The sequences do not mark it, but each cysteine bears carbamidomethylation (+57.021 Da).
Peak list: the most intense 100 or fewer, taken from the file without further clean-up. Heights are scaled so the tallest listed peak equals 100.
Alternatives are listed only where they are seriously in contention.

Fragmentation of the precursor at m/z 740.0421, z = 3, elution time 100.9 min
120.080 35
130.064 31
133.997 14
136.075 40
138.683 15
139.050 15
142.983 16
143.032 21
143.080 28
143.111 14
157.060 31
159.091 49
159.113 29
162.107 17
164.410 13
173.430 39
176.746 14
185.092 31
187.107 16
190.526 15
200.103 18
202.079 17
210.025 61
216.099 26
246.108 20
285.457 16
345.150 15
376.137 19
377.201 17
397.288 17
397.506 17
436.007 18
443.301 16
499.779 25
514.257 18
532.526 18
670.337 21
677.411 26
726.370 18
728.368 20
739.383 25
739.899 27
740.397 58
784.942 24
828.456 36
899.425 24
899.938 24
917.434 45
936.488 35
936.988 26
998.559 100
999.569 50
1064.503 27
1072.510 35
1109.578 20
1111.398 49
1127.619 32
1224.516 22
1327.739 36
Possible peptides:
  SGTTSESGALSLEPSHIGDLQK[+4.0251] [90%]
Modifications: a SILAC label on K22
Chemical formula: C92H148[2H]4N26O37
Explained intensity: 28%
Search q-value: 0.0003
Taxon: Homo sapiens
Neutral mass: 2217.104 Da
Residues the ladder does not order: S1-T3, S5-E6, G8-L10, S11-L12, P14-H16, I17-K22
Explained peaks: 998.559 y9+, 999.569 y9+ M+1, 1327.739 y12+, 828.456 y16++, 936.488 y18++, 1127.619 y10+, 216.099 internal SGA, 936.988 y18++ M+1, 677.411 y6+, 499.779 y9++, 784.942 y15++, 1109.578 y10-H2O+, 246.108 b3+

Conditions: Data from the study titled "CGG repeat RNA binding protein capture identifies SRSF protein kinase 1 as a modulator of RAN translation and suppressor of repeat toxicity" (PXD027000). Source species: Homo sapiens. The study captures proteins bound to CGG repeat RNA inside cells to find regulators of repeat-associated non-AUG (RAN) translation in FXTAS. HEK293T cells were SILAC-labelled, with light cells expressing a PP7-tagged AUG-nLuc control RNA, medium cells a CGG100 repeat RNA and heavy cells a GGGGCC70 repeat RNA. Tagged RNAs were pulled down via FLAG-tagged PP7 coat protein under basal conditions or after thapsigargin-induced stress, in two independent experiments. Triplex SILAC HEK293T, PP7-tagged RNA baits captured with PCP-3xFLAG on M2 FLAG beads; on-bead DTT reduction and trypsin digestion; 50 cm PepMap C18 nano-LC, 180 min gradient; Orbitrap Fusion. Sample details: strain: HEK293T; material: cells; extract: FLAG pull-down of PP7-tagged RNA. The proteins underwent trypsin digestion. The spectra come from Orbitrap Fusion, and fragmentation was by HCD.